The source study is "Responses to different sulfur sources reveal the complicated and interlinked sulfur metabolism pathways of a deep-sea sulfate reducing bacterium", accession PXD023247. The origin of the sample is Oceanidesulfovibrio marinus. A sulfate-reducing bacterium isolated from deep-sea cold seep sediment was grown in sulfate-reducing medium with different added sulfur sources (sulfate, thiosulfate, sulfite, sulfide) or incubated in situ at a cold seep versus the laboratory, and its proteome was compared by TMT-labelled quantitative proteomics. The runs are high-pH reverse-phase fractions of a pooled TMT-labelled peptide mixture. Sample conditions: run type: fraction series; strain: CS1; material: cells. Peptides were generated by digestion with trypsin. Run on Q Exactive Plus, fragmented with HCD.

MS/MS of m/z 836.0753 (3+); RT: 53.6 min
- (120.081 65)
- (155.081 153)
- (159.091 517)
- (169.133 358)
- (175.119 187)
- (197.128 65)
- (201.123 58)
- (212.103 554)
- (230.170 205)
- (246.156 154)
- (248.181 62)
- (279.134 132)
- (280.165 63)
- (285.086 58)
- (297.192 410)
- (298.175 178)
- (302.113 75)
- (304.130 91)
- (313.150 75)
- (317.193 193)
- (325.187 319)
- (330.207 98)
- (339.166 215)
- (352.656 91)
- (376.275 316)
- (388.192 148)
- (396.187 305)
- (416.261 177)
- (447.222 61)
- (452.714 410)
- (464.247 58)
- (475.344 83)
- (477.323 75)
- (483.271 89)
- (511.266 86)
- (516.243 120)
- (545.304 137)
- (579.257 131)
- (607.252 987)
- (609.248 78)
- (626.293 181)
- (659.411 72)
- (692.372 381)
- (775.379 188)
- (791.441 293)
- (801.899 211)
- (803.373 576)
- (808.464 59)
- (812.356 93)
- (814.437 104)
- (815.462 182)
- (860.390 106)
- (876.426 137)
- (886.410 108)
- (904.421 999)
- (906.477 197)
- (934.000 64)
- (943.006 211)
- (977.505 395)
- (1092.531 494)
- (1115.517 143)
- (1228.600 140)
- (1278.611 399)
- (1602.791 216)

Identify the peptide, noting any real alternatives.
  (+229.16)-C(+57.02)GC(+57.02)PVTPGGLWDADVFEVAAR - near certain

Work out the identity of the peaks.
m/z 904.421: b6
m/z 607.252: b3
m/z 803.373: b5
m/z 212.103: internal-PGG
m/z 159.091: imm W
m/z 1092.531: y10
m/z 1278.611: y11
m/z 977.505: y9
m/z 692.372: y6
m/z 169.133: internal-PV-28
m/z 325.187: internal-PGGL
m/z 791.441: y7
m/z 1602.791: y15
m/z 801.899: y15^2+
m/z 230.170: tag ion
m/z 317.193: y3
m/z 775.379: a5
m/z 175.119: y1
m/z 626.293: internal-PGGLWD
m/z 298.175: internal-PVT
m/z 416.261: y4
m/z 246.156: y2
m/z 155.081: internal-PG
m/z 1115.517: b9
m/z 1228.600: b10
m/z 545.304: y5
m/z 876.426: a6
m/z 579.257: a3
m/z 886.410: b6-18
m/z 511.266: internal-PGGLW
m/z 302.113: internal-WD
m/z 313.150: internal-TPGG
m/z 120.081: imm F
m/z 197.128: internal-PV
m/z 280.165: internal-PVT-18
m/z 447.222: b2
m/z 201.123: internal-VT